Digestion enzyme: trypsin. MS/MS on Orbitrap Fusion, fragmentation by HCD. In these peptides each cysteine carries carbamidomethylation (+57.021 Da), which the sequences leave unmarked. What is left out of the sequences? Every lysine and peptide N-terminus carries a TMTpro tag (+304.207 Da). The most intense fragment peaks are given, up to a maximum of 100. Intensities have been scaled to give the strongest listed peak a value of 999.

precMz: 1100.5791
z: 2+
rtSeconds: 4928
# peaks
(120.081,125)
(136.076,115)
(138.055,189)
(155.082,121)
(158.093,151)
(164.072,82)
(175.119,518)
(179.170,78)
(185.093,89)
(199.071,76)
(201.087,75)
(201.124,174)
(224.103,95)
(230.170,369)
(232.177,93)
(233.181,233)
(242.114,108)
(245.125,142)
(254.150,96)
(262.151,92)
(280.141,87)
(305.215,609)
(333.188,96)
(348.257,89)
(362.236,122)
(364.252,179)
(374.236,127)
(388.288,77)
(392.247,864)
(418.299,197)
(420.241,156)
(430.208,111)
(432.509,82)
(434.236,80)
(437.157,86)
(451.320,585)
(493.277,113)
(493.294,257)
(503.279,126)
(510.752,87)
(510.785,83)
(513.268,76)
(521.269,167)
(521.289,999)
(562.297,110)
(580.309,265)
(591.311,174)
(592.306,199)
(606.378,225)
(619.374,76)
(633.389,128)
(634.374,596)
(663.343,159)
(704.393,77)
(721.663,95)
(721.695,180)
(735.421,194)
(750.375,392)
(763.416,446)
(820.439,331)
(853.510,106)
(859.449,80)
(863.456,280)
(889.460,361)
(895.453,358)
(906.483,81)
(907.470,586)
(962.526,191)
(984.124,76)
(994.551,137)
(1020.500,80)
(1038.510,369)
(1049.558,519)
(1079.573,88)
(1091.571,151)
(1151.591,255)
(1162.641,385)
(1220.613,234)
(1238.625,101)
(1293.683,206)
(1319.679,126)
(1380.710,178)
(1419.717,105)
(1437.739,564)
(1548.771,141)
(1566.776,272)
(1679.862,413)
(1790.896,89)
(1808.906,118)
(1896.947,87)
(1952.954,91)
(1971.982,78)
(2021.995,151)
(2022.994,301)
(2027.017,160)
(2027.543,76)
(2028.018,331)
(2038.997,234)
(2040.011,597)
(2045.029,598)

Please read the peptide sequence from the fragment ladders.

The precursor ion at m/z 1100.5791 carries charge 2+, so its neutral mass is 2199.144 Da.

y-ion series, C-terminus onward, starting at 19.018 (water plus a proton):
y1 175.119: +156.101 = R
y2 262.151: +87.032 = S
y3 333.188: +71.037 = A
y4 434.236: +101.048 = T
y5 521.269: +87.033 = S
y6 592.306: +71.037 = A
y7 663.343: +71.037 = A
y8 750.375: +87.032 = S
y9 863.456: +113.081 = L/I
y10 962.526: +99.070 = V
y11 1049.558: +87.032 = S
y12 1162.641: +113.083 = L/I
y13 1293.683: +131.042 = M
y14 1380.710: +87.027 = S
y15 1437.739: +57.029 = G
y16 1566.776: +129.037 = E
y18 1808.906: +242.130 = a mass that would fit E + L/I
Last y ion to MH+: 391.24 = S with the terminal +304.21

The b ions, taken from the N-terminus, build up from a proton (1.007):
b1 392.247: +391.240 = S with the terminal +304.21
b2 521.289: +129.042 = E
b3 634.374: +113.085 = L/I
b4 763.416: +129.042 = E
b5 820.439: +57.023 = G
b6 907.470: +87.031 = S
b7 1038.510: +131.040 = M
b8 1151.591: +113.081 = L/I
b9 1238.625: +87.034 = S

SELEGSMLSVLSAASTASR matches; calculated mass 2199.138 Da. These steps cannot tell L from I.

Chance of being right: 0.99
Interpreted peaks: 158.09 y1-NH3 | 175.12 y1 | 201.12 internal LS | 245.13 y2-NH3 | 262.15 y2 | 305.22 whole tag | 333.19 y3 | 364.25 a1 | 392.25 b1 | 434.24 y4 | 493.29 a2 | 503.28 b2-H2O | 521.27 y5 | 521.29 b2 | 592.31 y6 | 606.38 a3 | 634.37 b3 | 663.34 y7 | 735.42 a4 | 750.38 y8 | 763.42 b4 | 820.44 b5 | 863.46 y9 | 889.46 b6-H2O | 907.47 b6 | 962.53 y10 | 1020.50 b7-H2O | 1038.51 b7 | 1049.56 y11 | 1091.57 precursor-H2O^2 | 1151.59 b8 | 1162.64 y12 | 1220.61 b9-H2O | 1238.63 b9 | 1293.68 y13 | 1319.68 b10-H2O | 1380.71 y14 | 1419.72 y15-H2O | 1437.74 y15 | 1548.77 y16-H2O | 1566.78 y16 | 1790.90 y18-H2O | 1808.91 y18